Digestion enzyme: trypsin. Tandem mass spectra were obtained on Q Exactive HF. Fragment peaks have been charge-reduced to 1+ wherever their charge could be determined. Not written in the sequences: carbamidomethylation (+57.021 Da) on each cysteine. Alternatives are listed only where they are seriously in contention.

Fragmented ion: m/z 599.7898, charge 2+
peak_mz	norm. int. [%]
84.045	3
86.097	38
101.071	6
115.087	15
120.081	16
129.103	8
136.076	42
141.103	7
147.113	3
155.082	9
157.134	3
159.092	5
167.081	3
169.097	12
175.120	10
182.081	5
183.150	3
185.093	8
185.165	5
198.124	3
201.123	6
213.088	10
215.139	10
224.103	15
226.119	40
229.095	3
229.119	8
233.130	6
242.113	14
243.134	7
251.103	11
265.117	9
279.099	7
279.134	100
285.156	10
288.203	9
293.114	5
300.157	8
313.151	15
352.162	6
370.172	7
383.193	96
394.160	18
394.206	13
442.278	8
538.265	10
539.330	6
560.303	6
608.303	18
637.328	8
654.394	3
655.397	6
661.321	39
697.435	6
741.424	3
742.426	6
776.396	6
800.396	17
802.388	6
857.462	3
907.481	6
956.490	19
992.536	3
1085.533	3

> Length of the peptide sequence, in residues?
Length: 12 residues.

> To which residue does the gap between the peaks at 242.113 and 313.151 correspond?
That is a gap of 71.038, so it matches alanine (A) (residue mass 71.037).

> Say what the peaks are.
mz,ion
182.081,y_1 +Y
279.134,y_2 +P
394.160,y_3 +D
661.321,y_6 +PGI
242.113,b_3 +GSP
313.151,b_4 +A
538.265,b_6 +PQ
224.103,b_3-H2O
285.156,a_4
383.193,internal PGID
394.206,internal PAPQ
608.303,internal PQPGID
84.045,immonium Q-NH3
86.097,immonium L/I
101.071,immonium Q
136.076,immonium Y

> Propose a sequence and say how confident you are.
GSPAPQPGIDPY (confidence 99%)

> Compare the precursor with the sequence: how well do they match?
m/z (calc) = 599.7906; error = -1.3 ppm.

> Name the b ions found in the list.
b3, b4 and b6.